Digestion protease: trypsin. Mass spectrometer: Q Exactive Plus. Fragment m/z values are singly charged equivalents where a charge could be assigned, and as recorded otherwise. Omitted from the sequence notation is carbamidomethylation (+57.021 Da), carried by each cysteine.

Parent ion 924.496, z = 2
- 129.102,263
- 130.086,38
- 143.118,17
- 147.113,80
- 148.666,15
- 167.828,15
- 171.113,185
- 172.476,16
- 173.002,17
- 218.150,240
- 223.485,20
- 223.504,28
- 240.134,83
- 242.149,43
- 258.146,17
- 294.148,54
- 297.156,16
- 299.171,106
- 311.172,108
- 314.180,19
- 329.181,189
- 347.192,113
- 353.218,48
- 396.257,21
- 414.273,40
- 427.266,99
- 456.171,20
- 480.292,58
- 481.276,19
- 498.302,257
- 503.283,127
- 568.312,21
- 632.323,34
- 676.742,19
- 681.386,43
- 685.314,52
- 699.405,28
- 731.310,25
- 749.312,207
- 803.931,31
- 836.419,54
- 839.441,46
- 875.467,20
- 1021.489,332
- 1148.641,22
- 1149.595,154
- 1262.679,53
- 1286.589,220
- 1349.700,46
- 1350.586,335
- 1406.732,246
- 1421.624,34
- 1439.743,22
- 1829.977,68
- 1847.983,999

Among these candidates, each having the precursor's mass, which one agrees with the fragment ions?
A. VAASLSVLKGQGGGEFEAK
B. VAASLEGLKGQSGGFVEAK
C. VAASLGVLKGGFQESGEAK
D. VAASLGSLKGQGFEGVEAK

Answer: D
b and y ions matched to peaks: 9 for A, 9 for B, 10 for C and 17 for D.

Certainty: 0.99
Marked peaks:
y1: 147.113
y2: 218.150
y3: 347.192
y5: 503.283
y6: 632.323
y8: 836.419
y10: 1021.489
y11: 1149.595
y12: 1262.679
y13: 1349.700
y14: 1406.732
y16 2+: 803.931
y17 2+: 839.441
b2: 171.113
b3: 242.149
b4: 329.181
b8: 699.405
y1-H2O: 129.102
y1-NH3: 130.086
b4-H2O: 311.172
b6-H2O: 481.276
b7-H2O: 568.312
b8-H2O: 681.386
a2: 143.118
precursor: 1847.983
internal SLG-H2O: 240.134
internal SLG: 258.146
internal KGQ: 314.180
internal LKGQ: 427.266